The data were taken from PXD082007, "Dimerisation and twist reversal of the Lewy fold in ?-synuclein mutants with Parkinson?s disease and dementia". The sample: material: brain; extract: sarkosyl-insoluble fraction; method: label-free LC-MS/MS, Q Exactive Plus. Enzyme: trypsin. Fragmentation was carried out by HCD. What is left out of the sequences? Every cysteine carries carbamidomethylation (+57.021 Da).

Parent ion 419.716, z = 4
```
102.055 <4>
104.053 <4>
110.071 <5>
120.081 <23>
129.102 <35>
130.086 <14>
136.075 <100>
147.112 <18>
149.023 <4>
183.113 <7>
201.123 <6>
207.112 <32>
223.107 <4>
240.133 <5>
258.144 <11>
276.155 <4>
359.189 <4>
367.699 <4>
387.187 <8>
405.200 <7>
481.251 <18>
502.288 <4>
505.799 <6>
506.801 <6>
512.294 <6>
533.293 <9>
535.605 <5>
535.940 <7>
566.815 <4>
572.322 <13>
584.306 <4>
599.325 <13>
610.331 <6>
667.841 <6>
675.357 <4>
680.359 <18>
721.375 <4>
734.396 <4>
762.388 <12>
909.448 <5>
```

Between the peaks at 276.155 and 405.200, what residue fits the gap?
The step is 129.045; glutamate (E) has residue mass 129.043 and matches it.

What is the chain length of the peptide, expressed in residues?
14 residues in total.

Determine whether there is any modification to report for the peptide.
No modifications to list.

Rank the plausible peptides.
- AYARIGNSYFKEEK	high

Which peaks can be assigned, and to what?
102.055 immonium E, 120.081 immonium F, 129.102 y1-H2O, 130.086 y1-NH3, 136.075 immonium Y, 147.112 y1, 207.112 a2, 258.144 y2-H2O, 276.155 y2, 387.187 y3-H2O, 405.200 y3, 481.251 y12(3+), 533.293 y4, 535.605 y13(3+), 535.940 y13(3+)+i, 680.359 y5, 721.375 y12(2+)